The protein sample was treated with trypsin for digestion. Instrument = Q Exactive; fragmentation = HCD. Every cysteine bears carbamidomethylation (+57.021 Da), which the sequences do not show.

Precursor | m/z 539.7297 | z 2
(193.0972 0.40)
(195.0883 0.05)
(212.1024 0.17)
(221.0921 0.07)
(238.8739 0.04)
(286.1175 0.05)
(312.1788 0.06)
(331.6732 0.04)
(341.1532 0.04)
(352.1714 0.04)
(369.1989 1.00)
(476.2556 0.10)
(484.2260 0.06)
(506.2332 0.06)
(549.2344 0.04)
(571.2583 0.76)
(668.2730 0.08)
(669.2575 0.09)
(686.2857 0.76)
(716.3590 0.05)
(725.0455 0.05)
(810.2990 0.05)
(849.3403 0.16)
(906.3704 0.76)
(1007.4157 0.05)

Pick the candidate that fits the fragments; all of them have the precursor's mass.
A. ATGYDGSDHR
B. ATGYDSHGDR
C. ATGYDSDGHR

C - ATGYDSDGHR. Ion matches (b and y): 6 for A, 6 for B and 8 for C.

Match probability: 0.99
Identified fragments:
* 193.0972 = internal GY-CO
* 195.0883 = internal GH
* 212.1024 = b3-H2O
* 221.0921 = internal GY
* 312.1788 = y2
* 352.1714 = y3-NH3
* 369.1989 = y3
* 484.2260 = y4
* 571.2583 = y5
* 668.2730 = y6-H2O
* 669.2575 = y6-NH3
* 686.2857 = y6
* 849.3403 = y7
* 906.3704 = y8
* 1007.4157 = y9